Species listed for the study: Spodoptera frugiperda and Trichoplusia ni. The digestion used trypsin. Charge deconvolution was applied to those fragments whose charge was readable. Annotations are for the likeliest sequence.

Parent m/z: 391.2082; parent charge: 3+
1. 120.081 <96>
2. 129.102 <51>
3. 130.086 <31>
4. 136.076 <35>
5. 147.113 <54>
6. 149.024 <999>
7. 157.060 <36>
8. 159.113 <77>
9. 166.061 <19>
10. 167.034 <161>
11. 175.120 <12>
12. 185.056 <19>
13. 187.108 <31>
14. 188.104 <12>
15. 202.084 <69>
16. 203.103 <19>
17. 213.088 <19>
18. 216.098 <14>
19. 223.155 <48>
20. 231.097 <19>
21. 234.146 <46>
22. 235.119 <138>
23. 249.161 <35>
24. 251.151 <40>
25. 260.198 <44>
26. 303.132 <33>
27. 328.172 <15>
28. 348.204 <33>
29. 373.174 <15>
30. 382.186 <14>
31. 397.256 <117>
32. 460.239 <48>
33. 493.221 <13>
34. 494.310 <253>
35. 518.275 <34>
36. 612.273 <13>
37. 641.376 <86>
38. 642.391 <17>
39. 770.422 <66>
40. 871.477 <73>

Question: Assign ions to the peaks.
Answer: {"y1 +K": 147.113, "y2 +I": 260.198, "y3 +H": 397.256, "y4 +P": 494.310, "y5 +F": 641.376, "y6 +E": 770.422, "y7 +T": 871.477, "b2 +VS": 187.108, "y1-H2O": 129.102, "y1-NH3": 130.086, "a2": 159.113, "int SNT": 303.132, "int PHI": 348.204, "int FPH": 382.186, "F immonium": 120.081}

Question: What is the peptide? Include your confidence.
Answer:
1. VSNTEFPHIK, secure, 99%

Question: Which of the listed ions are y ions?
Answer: y1, y2, y3, y4, y5, y6 and y7.

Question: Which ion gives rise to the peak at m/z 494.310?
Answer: The signal at m/z 494.310 is annotated y4: the last 4 residues (PHIK), charge 1+.